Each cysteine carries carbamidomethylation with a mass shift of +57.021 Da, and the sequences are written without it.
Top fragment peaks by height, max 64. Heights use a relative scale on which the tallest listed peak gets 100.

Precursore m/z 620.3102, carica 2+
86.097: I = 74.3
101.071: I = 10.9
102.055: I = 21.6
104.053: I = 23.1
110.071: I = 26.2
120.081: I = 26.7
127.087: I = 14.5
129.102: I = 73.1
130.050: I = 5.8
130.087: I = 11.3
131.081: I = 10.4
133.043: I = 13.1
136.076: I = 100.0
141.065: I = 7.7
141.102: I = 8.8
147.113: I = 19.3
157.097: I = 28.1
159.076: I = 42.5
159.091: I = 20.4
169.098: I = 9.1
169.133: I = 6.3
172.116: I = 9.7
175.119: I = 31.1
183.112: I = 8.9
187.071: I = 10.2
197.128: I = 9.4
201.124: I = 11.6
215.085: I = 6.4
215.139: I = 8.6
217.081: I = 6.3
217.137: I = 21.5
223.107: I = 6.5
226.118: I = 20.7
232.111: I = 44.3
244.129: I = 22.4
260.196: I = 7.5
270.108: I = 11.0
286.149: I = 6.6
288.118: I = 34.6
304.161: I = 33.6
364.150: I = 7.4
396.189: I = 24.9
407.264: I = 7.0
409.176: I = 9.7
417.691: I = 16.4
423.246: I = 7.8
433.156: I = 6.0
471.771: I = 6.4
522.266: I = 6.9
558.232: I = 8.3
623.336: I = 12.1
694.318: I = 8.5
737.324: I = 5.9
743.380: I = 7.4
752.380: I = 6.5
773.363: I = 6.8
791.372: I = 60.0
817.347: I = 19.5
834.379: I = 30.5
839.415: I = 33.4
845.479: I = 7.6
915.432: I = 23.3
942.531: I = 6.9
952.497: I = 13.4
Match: TGEISESEFIK - near certain
Mods: none | Share of listed intensity explained: 35% | Cleavages seen: 8 of 10 | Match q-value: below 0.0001 | Protein: EF-hand domain-containing protein (DPMN_065613, A0A9D3YSH6) | Location: 68-78 | Species: Dreissena polymorpha | Neutral mass: 1238.606 Da
Peak labels: [(147.113, "y(1)"), (260.196, "y(2)"), (407.264, "y(3)"), (623.336, "y(5)"), (752.380, "y(6)"), (839.415, "y(7)"), (952.497, "y(8)"), (159.076, "b(2)"), (288.118, "b(3)"), (129.102, "y(1)-H2O"), (130.087, "y(1)-NH3"), (141.065, "b(2)-H2O"), (270.108, "b(3)-H2O"), (131.081, "a(2)"), (364.150, "internal SEF"), (433.156, "internal SESE"), (86.097, "Imm-L/I"), (102.055, "Imm-E"), (120.081, "Imm-F")]

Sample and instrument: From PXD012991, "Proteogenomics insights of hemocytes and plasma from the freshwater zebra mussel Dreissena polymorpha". The sample analysed here came from Dreissena polymorpha. For digestion, trypsin was used. Data acquired on Q Exactive.